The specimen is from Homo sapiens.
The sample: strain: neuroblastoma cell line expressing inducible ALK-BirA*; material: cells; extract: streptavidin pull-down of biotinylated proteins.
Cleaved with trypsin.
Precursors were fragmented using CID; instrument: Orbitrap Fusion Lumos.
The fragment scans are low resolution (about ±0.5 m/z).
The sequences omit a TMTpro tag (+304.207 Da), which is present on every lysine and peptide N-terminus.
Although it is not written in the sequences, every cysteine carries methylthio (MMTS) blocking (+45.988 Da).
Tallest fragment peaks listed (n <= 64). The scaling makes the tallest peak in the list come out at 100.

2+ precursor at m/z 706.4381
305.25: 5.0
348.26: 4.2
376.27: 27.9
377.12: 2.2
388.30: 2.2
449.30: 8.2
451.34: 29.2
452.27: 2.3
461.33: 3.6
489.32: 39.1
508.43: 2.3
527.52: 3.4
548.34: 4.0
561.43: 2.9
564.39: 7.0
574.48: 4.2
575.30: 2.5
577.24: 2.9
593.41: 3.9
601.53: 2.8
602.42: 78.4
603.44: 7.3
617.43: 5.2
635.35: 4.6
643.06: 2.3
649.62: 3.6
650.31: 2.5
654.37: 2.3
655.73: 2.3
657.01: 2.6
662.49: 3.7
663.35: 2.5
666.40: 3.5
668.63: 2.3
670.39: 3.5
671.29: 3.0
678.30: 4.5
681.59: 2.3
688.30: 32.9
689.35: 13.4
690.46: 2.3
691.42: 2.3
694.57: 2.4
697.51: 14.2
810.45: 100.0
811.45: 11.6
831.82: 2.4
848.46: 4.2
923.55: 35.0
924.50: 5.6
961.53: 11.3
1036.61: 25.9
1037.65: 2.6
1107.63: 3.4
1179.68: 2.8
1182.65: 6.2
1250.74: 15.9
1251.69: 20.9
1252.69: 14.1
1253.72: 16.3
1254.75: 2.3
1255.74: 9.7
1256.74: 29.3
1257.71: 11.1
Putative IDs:
  AILPCIK (70%)
  AIIPCIK (25%)
The sequence fits with Ile and with Leu.
Peak identities, assuming the first: 348.26 [a1+], 376.27 [b1+], 377.12 [b1+ isotope], 451.34 [y1+], 452.27 [y1+ isotope], 461.33 [a2+], 489.32 [b2+], 564.39 [y2+], 574.48 [a3+], 602.42 [b3+], 603.44 [b3+ isotope], 697.51 [precursor-H2O++], 810.45 [y4+], 811.45 [y4+ isotope], 848.46 [b5+], 923.55 [y5+], 924.50 [y5+ isotope], 961.53 [b6+], 1036.61 [y6+], 1037.65 [y6+ isotope]